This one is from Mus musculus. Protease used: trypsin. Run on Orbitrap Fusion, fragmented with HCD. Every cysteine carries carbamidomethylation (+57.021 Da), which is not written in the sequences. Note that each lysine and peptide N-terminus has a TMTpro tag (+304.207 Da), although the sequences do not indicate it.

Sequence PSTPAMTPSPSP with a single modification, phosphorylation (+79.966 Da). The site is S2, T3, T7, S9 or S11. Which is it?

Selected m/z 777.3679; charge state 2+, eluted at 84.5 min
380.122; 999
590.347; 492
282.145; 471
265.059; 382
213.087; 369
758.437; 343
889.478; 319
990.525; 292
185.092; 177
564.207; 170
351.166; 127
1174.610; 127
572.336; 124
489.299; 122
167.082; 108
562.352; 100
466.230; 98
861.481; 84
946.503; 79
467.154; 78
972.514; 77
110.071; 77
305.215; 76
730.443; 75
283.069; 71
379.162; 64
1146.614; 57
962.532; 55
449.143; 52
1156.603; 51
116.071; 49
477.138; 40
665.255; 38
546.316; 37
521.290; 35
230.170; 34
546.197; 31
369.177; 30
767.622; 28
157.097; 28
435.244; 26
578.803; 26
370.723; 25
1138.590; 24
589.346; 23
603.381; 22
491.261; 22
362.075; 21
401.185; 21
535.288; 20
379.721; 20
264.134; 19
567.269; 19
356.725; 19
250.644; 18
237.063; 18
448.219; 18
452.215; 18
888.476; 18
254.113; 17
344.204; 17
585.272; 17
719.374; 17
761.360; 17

Ion evidence (y2 at 283.069, y3 at 380.122 and b9 at 1174.610) fits S11, not S9. S11 accounts for y3 at 380.122, y5 at 564.207 and b7 at 990.525, which T7 cannot do. y3 at 380.122, b3 at 590.347 and b5 at 758.437 can be matched with the modification on S11, but not with it on T3. Site = S11; peptide = PSTPAMTPSPS[+79.9663]P.

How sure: 0.99
Identified fragments: y1 = 116.07 | y2-H3PO4 = 185.09 | y2-H2O = 265.06 | y3-H3PO4 = 282.15 | y2 = 283.07 | tag ion = 305.22 | y4-H3PO4 = 369.18 | y3 = 380.12 | TPAM internal = 401.19 | y4-H2O = 449.14 | y5-H3PO4 = 466.23 | y4 = 467.15 | b2 = 489.30 | y5-H2O = 546.20 | a3 = 562.35 | y5 = 564.21 | b3-H2O = 572.34 | PAMTPS internal = 585.27 | b3 = 590.35 | y6 = 665.26 | a5 = 730.44 | b5 = 758.44 | a6 = 861.48 | b6 = 889.48 | a7 = 962.53 | b7-H2O = 972.51 | b7 = 990.53 | a9 = 1146.61 | b9-H2O = 1156.60 | b9 = 1174.61